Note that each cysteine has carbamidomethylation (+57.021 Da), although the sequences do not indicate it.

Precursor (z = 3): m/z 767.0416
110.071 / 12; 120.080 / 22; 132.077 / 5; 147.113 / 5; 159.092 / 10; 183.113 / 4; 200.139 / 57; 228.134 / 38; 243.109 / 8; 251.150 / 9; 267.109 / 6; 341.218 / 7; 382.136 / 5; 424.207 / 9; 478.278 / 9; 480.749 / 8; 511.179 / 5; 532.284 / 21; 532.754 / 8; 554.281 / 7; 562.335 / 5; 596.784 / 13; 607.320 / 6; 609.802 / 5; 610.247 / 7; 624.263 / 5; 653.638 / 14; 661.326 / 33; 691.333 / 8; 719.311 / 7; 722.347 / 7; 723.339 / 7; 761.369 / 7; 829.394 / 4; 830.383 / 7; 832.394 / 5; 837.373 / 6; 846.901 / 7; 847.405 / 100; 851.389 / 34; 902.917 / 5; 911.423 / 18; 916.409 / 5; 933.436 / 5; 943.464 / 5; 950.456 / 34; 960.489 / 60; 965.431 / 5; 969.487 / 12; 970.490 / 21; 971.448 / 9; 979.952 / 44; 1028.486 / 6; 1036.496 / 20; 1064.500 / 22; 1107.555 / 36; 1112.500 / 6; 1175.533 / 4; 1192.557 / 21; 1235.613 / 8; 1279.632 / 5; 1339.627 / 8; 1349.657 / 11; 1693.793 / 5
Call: NIIHEDEVNQFLWENRDK
ID confidence: 0.99
Mods: none; Elemental formula: C101H151N29O33; Calculated mass: 2298.1029 Da; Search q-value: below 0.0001; Precursor neutral mass: 2298.103 Da; Stretches of unproven order: N1-I2, N15-D17
Ions assigned: [(110.071, "immonium H"), (120.080, "immonium F"), (147.113, "y1"), (159.092, "immonium W"), (200.139, "a2"), (228.134, "b2"), (243.109, "int. NQ"), (251.150, "int. IH"), (267.109, "int. HE"), (341.218, "b3"), (382.136, "int. HED"), (424.207, "y6++"), (478.278, "b4"), (480.749, "y7++"), (511.179, "int. HEDE"), (532.284, "y4"), (532.754, "b9++"), (554.281, "y8++"), (596.784, "b10++"), (607.320, "b5"), (609.802, "y9-NH3++"), (653.638, "y15+++"), (661.326, "y5"), (691.333, "y16+++"), (722.347, "b6"), (761.369, "p-NH3+++"), (829.394, "y6-H2O"), (830.383, "y6-NH3"), (846.901, "y13++"), (847.405, "y6"), (851.389, "b7"), (902.917, "y14-NH3++"), (911.423, "y14++"), (933.436, "b8-NH3"), (943.464, "y7-NH3"), (950.456, "b8"), (960.489, "y7"), (971.448, "y15-NH3++"), (979.952, "y15++"), (1036.496, "y16++"), (1064.500, "b9"), (1107.555, "y8"), (1175.533, "b10-NH3"), (1192.557, "b10"), (1235.613, "y9"), (1339.627, "b11"), (1349.657, "y10")]

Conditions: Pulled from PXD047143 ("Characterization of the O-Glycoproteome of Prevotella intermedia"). Taxon: Prevotella intermedia ATCC 25611 = DSM 20706. Conditions of this sample: strain: ATCC 25611. Peptides were generated by digestion with trypsin. Mass spectrometer: Orbitrap Fusion Lumos.